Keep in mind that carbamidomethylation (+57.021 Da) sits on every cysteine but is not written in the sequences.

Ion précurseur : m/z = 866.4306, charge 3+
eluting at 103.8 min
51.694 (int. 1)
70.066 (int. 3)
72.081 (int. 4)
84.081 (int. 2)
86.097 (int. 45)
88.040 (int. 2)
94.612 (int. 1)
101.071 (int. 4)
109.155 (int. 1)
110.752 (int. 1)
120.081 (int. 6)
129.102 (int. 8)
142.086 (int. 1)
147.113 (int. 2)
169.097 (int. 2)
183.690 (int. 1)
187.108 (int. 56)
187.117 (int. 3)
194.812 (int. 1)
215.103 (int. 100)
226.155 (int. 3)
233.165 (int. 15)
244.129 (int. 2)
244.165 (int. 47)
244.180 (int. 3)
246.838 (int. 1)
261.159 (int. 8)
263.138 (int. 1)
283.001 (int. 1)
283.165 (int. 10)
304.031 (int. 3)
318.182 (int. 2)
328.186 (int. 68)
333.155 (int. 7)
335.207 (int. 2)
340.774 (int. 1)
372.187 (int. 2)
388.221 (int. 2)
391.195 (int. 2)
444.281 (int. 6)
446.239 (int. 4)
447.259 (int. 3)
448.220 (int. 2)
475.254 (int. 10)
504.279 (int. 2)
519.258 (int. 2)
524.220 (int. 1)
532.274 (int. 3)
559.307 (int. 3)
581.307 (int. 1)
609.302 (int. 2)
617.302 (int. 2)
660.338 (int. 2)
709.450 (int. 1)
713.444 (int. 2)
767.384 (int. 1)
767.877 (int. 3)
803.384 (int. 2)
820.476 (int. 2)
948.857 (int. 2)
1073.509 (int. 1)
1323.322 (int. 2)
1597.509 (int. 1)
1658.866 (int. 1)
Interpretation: DVLFGQYVAAGDKPGYLEDDTVPK, high
Precursor error: +0.1 ppm
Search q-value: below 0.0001
Organism: Cryptococcus neoformans
Residues the ladder does not order: D1-V2, Y7-K13, P14-L17, E18-D19, T21-V22
Explained peaks:
ion	m/z
b2+	215.103
b3+	328.186
a2+	187.108
y2+	244.165
imm(L/I)	86.097
internal-LF-CO	233.165
b4+	475.254
internal-LF	261.159
y1-H2O+	129.102
internal-FGQ	333.155
imm(F)	120.081
y4+	444.281
imm(V)	72.081
imm(Q)	101.071
internal-LFGQ	446.239
a4+	447.259
y2-H2O+	226.155
b5+	532.274
imm(P)	70.066
y5+	559.307
a5+	504.279
y11++	617.302
internal-DK	244.129
internal-GQYV	448.220
internal-QYV	391.195
y7+	803.384
imm(K-NH3)	84.081
a1+	88.040
internal-LFG	318.182
b6+	660.338
internal-AGDK	372.187
y1+	147.113
internal-YV	263.138

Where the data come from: The sample under study is from Cryptococcus neoformans VNI. The sample: strain: clinical isolate 2807 (VNI); material: cytoplasmic protein extract of yeast cells; medium: minimal medium. The sample was digested using trypsin. Instrument | Q Exactive HF.